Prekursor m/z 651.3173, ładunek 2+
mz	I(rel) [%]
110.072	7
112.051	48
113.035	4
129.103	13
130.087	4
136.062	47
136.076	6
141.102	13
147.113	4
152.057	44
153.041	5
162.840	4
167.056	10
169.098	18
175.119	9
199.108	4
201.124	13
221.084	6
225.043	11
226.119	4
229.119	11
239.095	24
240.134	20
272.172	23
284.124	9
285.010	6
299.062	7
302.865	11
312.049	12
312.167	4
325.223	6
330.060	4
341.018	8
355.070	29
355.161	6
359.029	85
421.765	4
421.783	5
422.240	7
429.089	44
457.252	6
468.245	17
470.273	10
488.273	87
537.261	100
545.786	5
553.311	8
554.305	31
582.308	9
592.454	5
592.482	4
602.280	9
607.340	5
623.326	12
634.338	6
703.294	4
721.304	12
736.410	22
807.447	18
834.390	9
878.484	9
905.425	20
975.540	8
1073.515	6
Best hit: LDPAALS[+79.9663]PANPR - 0.99
Mods: phosphorylation on S7
Chemical formula: C53H89N16O20P
Monoisotopic mass: 1300.6177 Da
Precursor error: +1.8 ppm
Intensity explained: 48%
From protein: Membrane-associated phosphatidylinositol transfer protein 3 (PITPNM3, Q9BZ71)
Location: 606-617
Organism: Homo sapiens
Neutral mass: 1300.620 Da
Peak annotations: 141.10 -> int. PA-CO; 169.10 -> int. PA; 175.12 -> y1; 201.12 -> a2; 229.12 -> b2; 240.13 -> int. PAA; 272.17 -> y2; 284.12 -> int. DPA; 312.17 -> y6-H3PO4 2+; 355.16 -> int. DPAA; 457.25 -> y4; 468.25 -> b5; 488.27 -> y10-H3PO4 2+; 537.26 -> y10 2+; 545.79 -> y11-H3PO4 2+; 554.31 -> y5; 623.33 -> y6-H3PO4; 703.29 -> y6-H2O; 721.30 -> y6; 736.41 -> y7-H3PO4; 807.45 -> y8-H3PO4; 834.39 -> y7; 878.48 -> y9-H3PO4; 905.43 -> y8; 975.54 -> y10-H3PO4; 1073.52 -> y10

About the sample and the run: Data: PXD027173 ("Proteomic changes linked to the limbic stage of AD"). Sample species: Homo sapiens. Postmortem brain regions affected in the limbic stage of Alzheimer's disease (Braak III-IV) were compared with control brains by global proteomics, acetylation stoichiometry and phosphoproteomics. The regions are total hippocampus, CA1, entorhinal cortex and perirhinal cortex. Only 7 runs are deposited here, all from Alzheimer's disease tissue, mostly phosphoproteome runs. Sample conditions: material: brain tissue, entorhinal cortex; clinical group: Alzheimer's disease (Braak stage III-IV); extract: Fe(III)-IMAC phosphopeptide enrichment. Protease for the digest: trypsin. How were the spectra acquired? On Q Exactive HF, using HCD.